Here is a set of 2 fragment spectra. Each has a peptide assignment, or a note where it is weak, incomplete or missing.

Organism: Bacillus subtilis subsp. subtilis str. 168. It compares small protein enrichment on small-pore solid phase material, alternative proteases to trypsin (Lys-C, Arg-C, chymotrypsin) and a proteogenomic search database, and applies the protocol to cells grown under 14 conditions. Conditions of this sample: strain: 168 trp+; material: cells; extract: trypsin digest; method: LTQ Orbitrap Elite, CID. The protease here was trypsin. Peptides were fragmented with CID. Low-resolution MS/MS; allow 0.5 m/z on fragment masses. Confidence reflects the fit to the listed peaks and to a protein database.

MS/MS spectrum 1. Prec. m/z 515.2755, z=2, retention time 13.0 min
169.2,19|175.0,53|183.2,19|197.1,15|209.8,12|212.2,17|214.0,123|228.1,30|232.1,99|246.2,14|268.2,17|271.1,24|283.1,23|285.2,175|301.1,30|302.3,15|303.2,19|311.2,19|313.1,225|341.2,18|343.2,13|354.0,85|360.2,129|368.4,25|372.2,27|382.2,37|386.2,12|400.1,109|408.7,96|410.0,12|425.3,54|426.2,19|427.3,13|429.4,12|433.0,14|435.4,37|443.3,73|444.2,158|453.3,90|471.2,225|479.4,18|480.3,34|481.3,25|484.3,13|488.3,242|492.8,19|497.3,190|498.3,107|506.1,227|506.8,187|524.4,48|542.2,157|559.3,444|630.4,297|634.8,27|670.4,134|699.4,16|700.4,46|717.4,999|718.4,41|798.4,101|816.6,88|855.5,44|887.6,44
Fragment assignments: {"y1+ +R": 175.0, "y2+ +G": 232.1, "y3+ +Q": 360.2, "y4+ +Q": 488.3, "y5+ +A": 559.3, "y6+ +A": 630.4, "y7+ +S": 717.4, "y8+ +V": 816.6, "y8++": 408.7, "y9+ +A": 887.6, "y9++": 444.2, "b3+ +AAA": 214.0, "b4+ +V": 313.1, "b5+ +S": 400.1, "b6+ +A": 471.2, "b8+ +AQ": 670.4, "b9+ +Q": 798.4, "b10+ +G": 855.5, "y7-NH3+": 700.4, "b5-H2O+": 382.2, "b6-H2O+": 453.3, "b7-H2O+": 524.4, "a4+": 285.2, "a5+": 372.2, "a6+": 443.3, "b7+ or y5-NH3+": 542.2, "precursor-H2O++": 506.1, "y7+ M+1": 718.4}
Peptide matches:
* AAAVSAAQQGR (99%)
PTMs: none | Calculated monoisotopic mass: 1028.5363 Da | Intensity explained: 79% | Bond coverage: 9 of 10 | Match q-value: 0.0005 | Taxon: Bacillus subtilis | Measured neutral mass: 1028.536 Da | Termini: one end was not made by the enzyme

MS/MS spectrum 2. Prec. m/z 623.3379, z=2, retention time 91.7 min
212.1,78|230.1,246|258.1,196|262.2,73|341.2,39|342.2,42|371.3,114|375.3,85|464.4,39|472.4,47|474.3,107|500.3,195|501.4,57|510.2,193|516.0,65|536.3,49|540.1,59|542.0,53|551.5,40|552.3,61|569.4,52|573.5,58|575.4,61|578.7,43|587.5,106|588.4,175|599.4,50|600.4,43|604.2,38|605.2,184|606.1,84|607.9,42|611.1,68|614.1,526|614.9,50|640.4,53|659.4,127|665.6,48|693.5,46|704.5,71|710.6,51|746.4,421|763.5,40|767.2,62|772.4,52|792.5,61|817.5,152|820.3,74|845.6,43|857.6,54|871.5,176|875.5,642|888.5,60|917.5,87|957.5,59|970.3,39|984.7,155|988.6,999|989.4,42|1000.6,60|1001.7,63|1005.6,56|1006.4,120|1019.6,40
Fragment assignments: {"y2+ +DK": 262.2, "y3+ +L": 375.3, "y4+ +V": 474.3, "y5+ +N": 588.4, "y6+ +A": 659.4, "y7+ +S": 746.4, "y8+ +E": 875.5, "y9+ +L": 988.6, "b2+ +(+57.02)-SL": 258.1, "b3+ +L": 371.3, "b4+ +E": 500.3, "b5+ +S": 587.5, "b7+ +AN": 772.4, "b8+ +V": 871.5, "b9+ +L": 984.7, "b5-H2O+": 569.4, "b6-H2O+": 640.4, "a2+": 230.1, "a4+": 472.4, "precursor-H2O++": 614.1, "b4+ M+1": 501.4}
Peptide matches:
* (+57.02)-SLLESANVLDK (80%)
Measured neutral mass: 1244.661 Da